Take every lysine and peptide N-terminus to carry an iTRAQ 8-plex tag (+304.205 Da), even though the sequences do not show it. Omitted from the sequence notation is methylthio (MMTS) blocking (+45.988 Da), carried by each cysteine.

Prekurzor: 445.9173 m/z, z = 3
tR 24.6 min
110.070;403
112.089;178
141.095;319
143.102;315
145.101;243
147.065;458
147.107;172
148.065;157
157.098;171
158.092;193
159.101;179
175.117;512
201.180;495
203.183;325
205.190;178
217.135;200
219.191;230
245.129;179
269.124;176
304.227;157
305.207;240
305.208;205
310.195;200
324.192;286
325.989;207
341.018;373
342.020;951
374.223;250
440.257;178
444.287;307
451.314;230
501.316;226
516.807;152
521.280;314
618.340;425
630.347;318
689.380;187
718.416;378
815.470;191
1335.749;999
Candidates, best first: {"RGEAPFAQR": 0.99}
Molecular formula: C51[13C]7H94N19[15N]O16
Theoretical neutral mass: 1334.7362 Da
Precursor mass error: -4.6 ppm
Intensity explained: 35%
Bond coverage: 4 of 8
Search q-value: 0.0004
Protein match: Cytochrome c oxidase assembly factor 3 homolog, mitochondrial (COA3, Q9Y2R0)
Position in protein: 14-22
Protein's organism: Homo sapiens
Measured neutral mass: 1334.730 Da
Residues the ladder does not order: R1-E3, F6-Q8
Fragment assignments: 112.089 (Imm-R-17) | 158.092 (y1-17) | 175.117 (y1) | 324.192 (b3^2) | 501.316 (b2-17) | 521.280 (y4) | 618.340 (y5) | 630.347 (b3-17) | 689.380 (y6) | 718.416 (b4) | 815.470 (b5) | 1335.749 (prec)

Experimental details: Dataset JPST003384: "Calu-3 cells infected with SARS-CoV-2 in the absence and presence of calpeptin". The specimen is from Homo sapiens. Sample details: strain: Calu-3; material: cells. For digestion, trypsin was used. Mass spectrometer used: TripleTOF 5600.